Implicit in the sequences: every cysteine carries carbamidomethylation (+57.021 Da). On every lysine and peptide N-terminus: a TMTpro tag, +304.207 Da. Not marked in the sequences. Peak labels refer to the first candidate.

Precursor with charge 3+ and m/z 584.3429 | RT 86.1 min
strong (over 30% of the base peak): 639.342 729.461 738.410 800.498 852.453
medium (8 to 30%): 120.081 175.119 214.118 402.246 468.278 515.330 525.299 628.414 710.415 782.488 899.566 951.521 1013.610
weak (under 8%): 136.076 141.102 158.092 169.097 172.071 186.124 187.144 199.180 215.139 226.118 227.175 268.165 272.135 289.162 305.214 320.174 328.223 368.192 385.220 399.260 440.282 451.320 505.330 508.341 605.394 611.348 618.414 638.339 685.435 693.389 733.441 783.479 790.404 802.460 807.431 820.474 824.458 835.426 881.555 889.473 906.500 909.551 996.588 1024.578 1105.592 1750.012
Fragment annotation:
| m/z | ion |
|---|---|
| 175.119 | y1 +R |
| 289.162 | y2 +N |
| 402.246 | y3 +L |
| 515.330 | y4 +L |
| 628.414 | y5 +L |
| 729.461 | y6 +T |
| 800.498 | y7 +A |
| 899.566 | y8 +V |
| 1013.610 | y9 +N |
| 468.278 | b1 +Y |
| 525.299 | b2 +G |
| 639.342 | b3 +N |
| 738.410 | b4 +V |
| 852.453 | b5 +N |
| 951.521 | b6 +V |
| 158.092 | y1-17 |
| 272.135 | y2-17 |
| 385.220 | y3-17 |
| 782.488 | y7-18 |
| 783.479 | y7-17 |
| 881.555 | y8-18 |
| 996.588 | y9-17 |
| 835.426 | b5-17 |
| 1105.592 | b8-18 |
| 440.282 | a1 |
| 611.348 | a3 |
| 710.415 | a4 |
| 824.458 | a5 |
| 172.071 | int GN |
| 186.124 | int NV-28 |
| 187.144 | int TL-28 |
| 199.180 | int LL-28 |
| 214.118 | int NV |
| 215.139 | int TL |
| 227.175 | int LL |
| 328.223 | int TLL |
| 399.260 | int ATLL |
| 136.076 | imm(Y) |
| 305.214 | tag ion |
Proposed sequence: YGNVNVATLLLNR, very high
Modified residues: only the fixed ones
Molecular formula: C72[13C]7H132N20[15N]2O22
Monoisotopic mass: 1750.0062 Da
Bonds covered: 12 of 12
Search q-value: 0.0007
Precursor neutral mass: 1750.007 Da
Peptide ends: one end was not made by the enzyme

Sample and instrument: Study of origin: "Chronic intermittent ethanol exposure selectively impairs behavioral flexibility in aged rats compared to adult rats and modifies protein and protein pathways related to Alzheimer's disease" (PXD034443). The sample was taken from Rattus norvegicus. Sample conditions: material: hippocampus; time: young adult (8 weeks old at start); tmt mix: ethanol gavage and water gavage rats; fraction: 18. The proteins had been digested by trypsin. The data come from Q Exactive HF.